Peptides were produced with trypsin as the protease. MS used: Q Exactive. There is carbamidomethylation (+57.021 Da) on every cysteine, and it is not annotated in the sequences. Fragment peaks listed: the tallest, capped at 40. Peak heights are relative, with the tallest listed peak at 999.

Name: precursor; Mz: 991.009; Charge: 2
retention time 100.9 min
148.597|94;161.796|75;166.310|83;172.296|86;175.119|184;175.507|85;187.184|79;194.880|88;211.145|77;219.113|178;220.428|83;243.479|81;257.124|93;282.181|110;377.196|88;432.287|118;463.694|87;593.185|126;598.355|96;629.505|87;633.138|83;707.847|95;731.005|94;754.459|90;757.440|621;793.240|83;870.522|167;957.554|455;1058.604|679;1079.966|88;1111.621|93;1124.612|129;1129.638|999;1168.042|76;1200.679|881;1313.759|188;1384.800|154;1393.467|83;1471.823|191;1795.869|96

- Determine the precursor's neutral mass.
  A neutral mass of 1980.003 Da follows from (m/z − 1.00728) × 2.

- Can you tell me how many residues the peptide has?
  19 residues in total.

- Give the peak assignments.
  - y11, 1129.638
- y12, 1200.679
- y10, 1058.604
- y7, 757.440
- y9, 957.554
- y15, 1471.823
- y13, 1313.759
- y1, 175.119
- b2, 219.113
- y8, 870.522
- y14, 1384.800
- int. LPA, 282.181
- y11-H2O, 1111.621
- y3, 377.196
- int. LP, 211.145

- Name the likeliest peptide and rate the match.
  {"FAMCSALAATSLPALVMAR": 0.99}

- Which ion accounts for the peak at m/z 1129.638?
  Peak at m/z 1129.638, assigned y11: the last 11 residues (ATSLPALVMAR), charge 1+.